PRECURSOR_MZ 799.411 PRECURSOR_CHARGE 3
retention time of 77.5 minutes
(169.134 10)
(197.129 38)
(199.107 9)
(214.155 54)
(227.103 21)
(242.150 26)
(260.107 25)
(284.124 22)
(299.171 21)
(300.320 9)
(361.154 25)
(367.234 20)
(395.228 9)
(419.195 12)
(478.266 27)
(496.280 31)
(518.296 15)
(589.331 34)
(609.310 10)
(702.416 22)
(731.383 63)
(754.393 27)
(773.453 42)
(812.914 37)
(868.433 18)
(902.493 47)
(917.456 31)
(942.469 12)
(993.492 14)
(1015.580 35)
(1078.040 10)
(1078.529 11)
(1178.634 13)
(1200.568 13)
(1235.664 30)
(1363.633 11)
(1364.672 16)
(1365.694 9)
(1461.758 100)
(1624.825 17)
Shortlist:
* QLGLTMQYPEGYLEALANKEK (prob. 0.99)
Mods: none
Formula: C107H170N26O34S
Theoretical neutral mass: 2395.2093 Da
Share of listed intensity explained: 82%
Cleavages seen: 13 of 20
Species: Mus musculus
Observed mass: 2395.211 Da
Residues the ladder does not order: Q1-L2, L4-T5, M6-Q7, P9-E10, N18-K21
Explained peaks:
(169.134 10) "n/a"
(197.129 38) "n/a"
(199.107 9) "int PE-CO"
(214.155 54) "a2"
(227.103 21) "int PE"
(242.150 26) "b2"
(260.107 25) "int MQ"
(284.124 22) "int PEG"
(299.171 21) "b3"
(300.320 9) "n/a"
(361.154 25) "int TMQ"
(367.234 20) "n/a"
(395.228 9) "b4-NH3"
(419.195 12) "n/a"
(478.266 27) "n/a"
(496.280 31) "b5-NH3"
(518.296 15) "y4"
(589.331 34) "y5"
(609.310 10) "n/a"
(702.416 22) "y6"
(731.383 63) "y13²⁺"
(754.393 27) "b7-H2O"
(773.453 42) "y7"
(812.914 37) "y14²⁺"
(868.433 18) "y15-NH3²⁺"
(902.493 47) "y8"
(917.456 31) "b8-H2O"
(942.469 12) "y16²⁺"
(993.492 14) "n/a"
(1015.580 35) "y9"
(1078.040 10) "y19²⁺"
(1078.529 11) "n/a"
(1178.634 13) "y10"
(1200.568 13) "b11-H2O"
(1235.664 30) "y11"
(1363.633 11) "b12-H2O"
(1364.672 16) "n/a"
(1365.694 9) "n/a"
(1461.758 100) "y13"
(1624.825 17) "y14"

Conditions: This sample is of Mus musculus origin. The study asks how the Xist-binding protein SPEN mediates gene silencing during X-chromosome loss of activity in mouse embryos and embryonic stem cells. Proteomics after GFP-trap pull-down from nuclear extracts was used to identify protein partners of SPEN's SPOC domain. Recorded for this sample: material: nuclear extract; extract: GFP-trap immunoprecipitate. Digest: trypsin. Data were collected with HCD fragmentation on Q Exactive HF-X.